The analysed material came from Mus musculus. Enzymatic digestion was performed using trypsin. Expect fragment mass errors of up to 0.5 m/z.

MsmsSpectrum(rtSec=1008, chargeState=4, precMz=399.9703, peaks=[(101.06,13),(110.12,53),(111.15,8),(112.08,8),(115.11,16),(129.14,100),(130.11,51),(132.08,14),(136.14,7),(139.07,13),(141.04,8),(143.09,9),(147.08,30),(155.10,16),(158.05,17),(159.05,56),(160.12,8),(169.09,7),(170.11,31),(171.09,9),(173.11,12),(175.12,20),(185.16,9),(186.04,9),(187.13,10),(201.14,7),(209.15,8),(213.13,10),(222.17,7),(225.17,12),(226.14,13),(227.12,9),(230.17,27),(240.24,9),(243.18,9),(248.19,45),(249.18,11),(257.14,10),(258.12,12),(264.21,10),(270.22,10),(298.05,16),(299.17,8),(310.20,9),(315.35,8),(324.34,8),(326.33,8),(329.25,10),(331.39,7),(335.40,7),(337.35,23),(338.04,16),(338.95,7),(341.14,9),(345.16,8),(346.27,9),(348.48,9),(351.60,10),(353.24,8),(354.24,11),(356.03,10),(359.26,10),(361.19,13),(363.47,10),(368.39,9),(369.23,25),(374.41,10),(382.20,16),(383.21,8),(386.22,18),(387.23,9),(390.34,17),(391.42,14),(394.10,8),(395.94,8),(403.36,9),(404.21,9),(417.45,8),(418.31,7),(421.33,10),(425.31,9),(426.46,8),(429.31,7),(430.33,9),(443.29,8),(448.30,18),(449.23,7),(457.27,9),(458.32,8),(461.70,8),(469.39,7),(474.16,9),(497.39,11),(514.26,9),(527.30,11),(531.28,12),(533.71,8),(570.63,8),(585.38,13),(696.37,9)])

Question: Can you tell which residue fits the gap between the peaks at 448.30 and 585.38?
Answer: The separation is 137.08, consistent with histidine (H) at residue mass 137.06.

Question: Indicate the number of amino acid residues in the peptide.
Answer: The peptide is 14 residues long.

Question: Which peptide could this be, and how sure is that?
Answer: KWAAGQNKQHSITK, probability 99%

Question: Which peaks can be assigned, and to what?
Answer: 110.12 is immonium H, 129.14 is y(1)-H2O, 147.08 is y(1), 159.05 is immonium W, 230.17 is y(2)-H2O, 248.19 is y(2), 315.35 is b(2), 361.19 is y(3), 369.23 is b(3)-NH3, 386.22 is b(3), 421.33 is y(7)²⁺, 429.31 is a(4), 430.33 is y(4)-H2O, 448.30 is y(4), 449.23 is y(4) isotope, 457.27 is b(4), 514.26 is b(5), 585.38 is y(5), 696.37 is y(6)-NH3

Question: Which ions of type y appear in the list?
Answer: y1, y2, y3, y4, y5 and y7.